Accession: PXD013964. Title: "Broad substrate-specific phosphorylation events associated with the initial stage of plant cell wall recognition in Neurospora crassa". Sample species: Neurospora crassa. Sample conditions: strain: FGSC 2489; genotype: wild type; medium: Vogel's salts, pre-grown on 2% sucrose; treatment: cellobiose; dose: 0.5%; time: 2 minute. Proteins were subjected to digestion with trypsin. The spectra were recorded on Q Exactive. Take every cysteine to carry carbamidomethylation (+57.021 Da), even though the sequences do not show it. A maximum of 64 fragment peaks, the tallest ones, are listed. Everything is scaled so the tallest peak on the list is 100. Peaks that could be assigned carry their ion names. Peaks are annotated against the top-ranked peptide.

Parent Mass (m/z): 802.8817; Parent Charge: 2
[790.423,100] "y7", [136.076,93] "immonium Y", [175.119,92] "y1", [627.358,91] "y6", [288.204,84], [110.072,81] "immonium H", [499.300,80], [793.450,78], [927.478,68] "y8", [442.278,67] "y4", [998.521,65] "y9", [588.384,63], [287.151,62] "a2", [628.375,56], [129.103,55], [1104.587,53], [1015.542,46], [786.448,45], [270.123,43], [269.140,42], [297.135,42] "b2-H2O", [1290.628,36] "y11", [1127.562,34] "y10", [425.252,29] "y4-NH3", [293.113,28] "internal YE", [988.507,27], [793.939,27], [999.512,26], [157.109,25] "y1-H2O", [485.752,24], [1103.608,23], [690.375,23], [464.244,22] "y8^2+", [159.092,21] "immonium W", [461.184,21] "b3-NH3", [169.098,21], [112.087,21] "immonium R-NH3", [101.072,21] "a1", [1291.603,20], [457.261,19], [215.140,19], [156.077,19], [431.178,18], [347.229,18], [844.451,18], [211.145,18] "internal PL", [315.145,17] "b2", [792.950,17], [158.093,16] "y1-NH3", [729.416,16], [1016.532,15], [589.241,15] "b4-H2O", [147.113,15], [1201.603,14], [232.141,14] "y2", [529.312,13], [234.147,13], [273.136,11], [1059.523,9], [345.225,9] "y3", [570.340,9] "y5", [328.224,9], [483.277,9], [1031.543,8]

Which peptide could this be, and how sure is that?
{"QWYEAHYGQPLGR": 0.99}

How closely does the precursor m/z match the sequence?
Error in ppm: -2.7 (calculated m/z 802.8839).

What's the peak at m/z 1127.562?
m/z 1127.562 is identified as y10, representing the last 10 residues (EAHYGQPLGR), charge 1+.

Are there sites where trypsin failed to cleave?
No missed cleavages.

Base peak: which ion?
Ion y7 is the peak at m/z 790.423: the last 7 residues (YGQPLGR), charge 1+.